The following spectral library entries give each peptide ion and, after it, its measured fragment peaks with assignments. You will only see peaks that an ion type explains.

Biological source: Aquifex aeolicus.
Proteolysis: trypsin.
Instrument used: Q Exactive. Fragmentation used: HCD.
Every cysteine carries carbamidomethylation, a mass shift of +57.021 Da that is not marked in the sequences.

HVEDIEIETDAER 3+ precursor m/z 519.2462
723.330 [100] [b6],
591.273 [82] [y5],
720.315 [77] [y6],
594.288 [54] [b5],
481.204 [52] [b4],
375.198 [43] [y3],
490.225 [34] [y4],
702.304 [32] [y6-H2O],
833.399 [28] [y7],
237.134 [28] [b2],
175.119 [21] [y1],
566.293 [18] [a5],
209.140 [17] [a2],
836.413 [14] [b7],
215.139 [11] [IE-CO internal],
243.134 [10] [IE internal],
695.335 [9] [a6],
304.162 [8] [y2],
348.166 [7] [b3-H2O],
366.177 [7] [b3],
815.388 [6] [y7-H2O],
705.319 [4] [b6-H2O],
463.192 [4] [b4-H2O],
944.437 [4] [y8-H2O],
358.168 [4] [y3-NH3],
962.437 [3] [y8],
576.275 [3] [b5-H2O],
287.135 [3] [y2-NH3],
217.082 [3] [TD internal],
808.423 [3] [a7],
818.410 [3] [b7-H2O],
573.259 [2] [y5-H2O],
158.092 [2] [y1-NH3],
296.140 [2] [y5++],
473.201 [2] [y4-NH3],
408.199 [2] [y7-H2O++],
344.146 [2] [VED internal]
Conf.: 0.99

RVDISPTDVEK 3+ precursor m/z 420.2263
371.204 [100] [b3],
484.288 [79] [b4],
688.351 [49] [y6],
571.321 [27] [b5],
344.679 [24] [y6++],
591.298 [21] [y5],
490.249 [13] [y4],
314.135 [13] [PTD internal],
670.342 [11] [y6-H2O],
553.309 [10] [b5-H2O],
375.224 [9] [y3],
542.245 [8] [PTDVE internal],
543.324 [8] [a5],
413.204 [8] [DISP internal],
258.144 [8] [y2-H2O],
276.155 [7] [y2],
171.113 [5] [PT-CO internal],
286.163 [4] [b5++],
183.113 [4] [IS-H2O internal],
456.293 [4] [a4],
296.124 [4] [PTD-H2O internal],
256.177 [3] [b2],
775.385 [3] [y7],
199.108 [3] [PT internal],
201.124 [2] [IS internal]
Conf.: 0.99

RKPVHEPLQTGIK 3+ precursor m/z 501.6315
756.461 [100] [y7],
374.217 [88] [b6++],
309.695 [64] [b5++],
378.735 [19] [y7++],
622.351 [19] [b11++],
747.427 [18] [b6],
885.508 [16] [y8],
610.360 [15] [PLQTGI internal],
418.265 [13] [y4],
613.348 [12] [b11-H2O++],
481.329 [12] [b4],
618.382 [11] [b5],
659.411 [9] [y6],
339.204 [9] [PLQ internal],
497.272 [9] [PLQTG internal],
543.315 [9] [b9++],
495.630 [9] [precursor-H2O+++],
546.325 [8] [y5],
867.495 [8] [y8-H2O],
453.333 [7] [a4],
422.746 [7] [b7++],
183.149 [7] [PL-CO internal],
529.304 [6] [y5-NH3],
479.284 [6] [b8++],
317.219 [6] [y3],
211.145 [5] [PL internal]
Conf.: 0.99

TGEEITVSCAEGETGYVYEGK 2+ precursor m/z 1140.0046
1549.647 [100] [y14],
496.238 [59] [y4],
417.161 [54] [b4],
1749.763 [50] [y16],
1102.505 [42] [y10],
530.248 [27] [b5],
204.134 [24] [y2],
259.092 [24] [EE internal],
1302.587 [23] [y12],
1649.697 [23] [y15 isotope],
595.307 [22] [y5],
613.277 [20] [b6-H2O],
916.444 [20] [y8],
1648.698 [19] [y15],
1462.620 [19] [y13],
333.176 [17] [y3],
399.152 [17] [b4-H2O],
815.391 [16] [y7],
1231.551 [16] [y11],
288.119 [15] [b3],
712.352 [15] [b7-H2O],
631.291 [12] [b6],
159.076 [11] [b2],
758.369 [10] [y6],
389.169 [10] [a4],
293.111 [9] [YE internal],
512.230 [8] [b5-H2O],
186.124 [7] [y2-H2O]
Conf.: 0.99